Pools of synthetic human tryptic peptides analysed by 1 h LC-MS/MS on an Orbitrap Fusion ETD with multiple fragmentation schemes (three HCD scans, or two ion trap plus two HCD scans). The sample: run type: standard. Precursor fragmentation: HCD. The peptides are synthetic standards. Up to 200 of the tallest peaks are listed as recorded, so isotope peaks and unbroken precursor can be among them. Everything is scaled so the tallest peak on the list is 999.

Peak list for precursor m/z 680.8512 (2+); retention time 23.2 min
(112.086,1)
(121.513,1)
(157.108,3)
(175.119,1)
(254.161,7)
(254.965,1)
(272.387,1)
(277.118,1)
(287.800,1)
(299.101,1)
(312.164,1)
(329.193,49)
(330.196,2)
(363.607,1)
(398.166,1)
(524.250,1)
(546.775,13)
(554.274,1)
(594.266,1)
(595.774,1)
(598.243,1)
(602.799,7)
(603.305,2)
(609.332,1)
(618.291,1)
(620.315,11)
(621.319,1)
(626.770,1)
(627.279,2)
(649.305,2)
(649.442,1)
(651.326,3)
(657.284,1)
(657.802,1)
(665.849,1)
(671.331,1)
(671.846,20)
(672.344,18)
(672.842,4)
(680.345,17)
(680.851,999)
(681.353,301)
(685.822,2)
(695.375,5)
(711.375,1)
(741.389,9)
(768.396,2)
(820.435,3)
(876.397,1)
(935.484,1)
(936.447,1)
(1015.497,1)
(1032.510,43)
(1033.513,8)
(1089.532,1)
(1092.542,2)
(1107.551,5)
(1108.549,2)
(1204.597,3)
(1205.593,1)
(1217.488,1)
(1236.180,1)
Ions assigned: {"112.086": "immonium R-17", "157.108": "y1-18", "175.119": "y1", "254.161": "b2", "312.164": "y3-17", "329.193": "y3", "330.196": "y3 isotope", "524.250": "y5-17", "554.274": "y11^2+", "602.799": "y12^2+", "603.305": "y12^2+ isotope", "620.315": "b6", "621.319": "b6 isotope", "671.846": "prec-18^2+", "672.344": "prec-18^2+ isotope", "672.842": "prec-18^2+ 2nd isotope", "680.851": "prec^2+", "681.353": "prec^2+ isotope", "741.389": "y7", "820.435": "b8", "936.447": "y9-17", "1032.510": "b10", "1033.513": "b10 isotope", "1089.532": "b11", "1107.551": "y11", "1108.549": "y11 isotope", "1204.597": "y12", "1205.593": "y12 isotope"}
Sequence: RPPGPDLSPDGPR
Match probability: 0.99
PTMs: none | Monoisotopic mass: 1359.6895 Da | Precursor mass error: -1.2 ppm